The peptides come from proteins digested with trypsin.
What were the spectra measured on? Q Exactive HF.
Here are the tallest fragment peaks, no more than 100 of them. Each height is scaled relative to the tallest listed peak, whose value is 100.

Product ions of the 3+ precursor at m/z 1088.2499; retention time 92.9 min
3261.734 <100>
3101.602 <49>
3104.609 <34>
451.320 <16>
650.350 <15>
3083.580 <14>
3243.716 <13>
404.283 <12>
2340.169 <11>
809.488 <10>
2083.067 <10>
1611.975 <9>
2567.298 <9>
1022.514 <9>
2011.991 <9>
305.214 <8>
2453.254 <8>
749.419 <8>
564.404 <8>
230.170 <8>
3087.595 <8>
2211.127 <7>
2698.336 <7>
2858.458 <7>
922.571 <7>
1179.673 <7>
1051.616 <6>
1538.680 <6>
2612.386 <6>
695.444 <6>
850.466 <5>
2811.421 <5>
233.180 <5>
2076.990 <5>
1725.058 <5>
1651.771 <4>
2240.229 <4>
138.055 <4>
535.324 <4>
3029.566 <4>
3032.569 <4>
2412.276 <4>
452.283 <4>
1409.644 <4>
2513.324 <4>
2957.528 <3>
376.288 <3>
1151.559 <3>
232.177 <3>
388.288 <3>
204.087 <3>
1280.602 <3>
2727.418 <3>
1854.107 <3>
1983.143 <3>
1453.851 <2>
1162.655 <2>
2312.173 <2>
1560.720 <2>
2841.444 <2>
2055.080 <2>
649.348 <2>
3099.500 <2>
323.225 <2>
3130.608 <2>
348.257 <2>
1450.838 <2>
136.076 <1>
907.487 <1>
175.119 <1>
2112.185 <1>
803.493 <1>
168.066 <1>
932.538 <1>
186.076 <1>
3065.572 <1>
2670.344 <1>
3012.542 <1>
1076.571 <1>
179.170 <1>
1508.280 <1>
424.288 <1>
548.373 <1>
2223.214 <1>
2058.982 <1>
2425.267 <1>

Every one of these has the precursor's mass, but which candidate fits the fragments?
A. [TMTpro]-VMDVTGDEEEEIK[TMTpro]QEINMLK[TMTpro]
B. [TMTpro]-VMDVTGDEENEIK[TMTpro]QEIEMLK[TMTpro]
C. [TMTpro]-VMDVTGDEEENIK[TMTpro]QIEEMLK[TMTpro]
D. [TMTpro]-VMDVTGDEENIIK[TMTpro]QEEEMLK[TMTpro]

A, peptide [TMTpro]-VMDVTGDEEEEIK[TMTpro]QEINMLK[TMTpro]. Matched b and y ion counts: 24 for A, 14 for B, 16 for C and 14 for D.

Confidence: near certain
Annotation: y1 = 451.32 | b3 = 650.35 | b1 = 404.28 | y4 = 809.49 | y8 = 1611.98 | b7 = 1022.51 | tag ion = 305.21 | b4 = 749.42 | y2 = 564.40 | y5 = 922.57 | y7 = 1179.67 | y6 = 1051.62 | b11 = 1538.68 | y3 = 695.44 | b5 = 850.47 | y9 = 1725.06 | b12 = 1651.77 | b2 = 535.32 | b10 = 1409.64 | a1 = 376.29 | b8 = 1151.56 | b9 = 1280.60 | y10 = 1854.11 | y11 = 1983.14 | y7-17 = 1162.66 | y19-18 = 2841.44 | b6 = 907.49 | y12 = 2112.19 | internal EIK[TMTpro]Q = 803.49 | y13-18 = 2223.21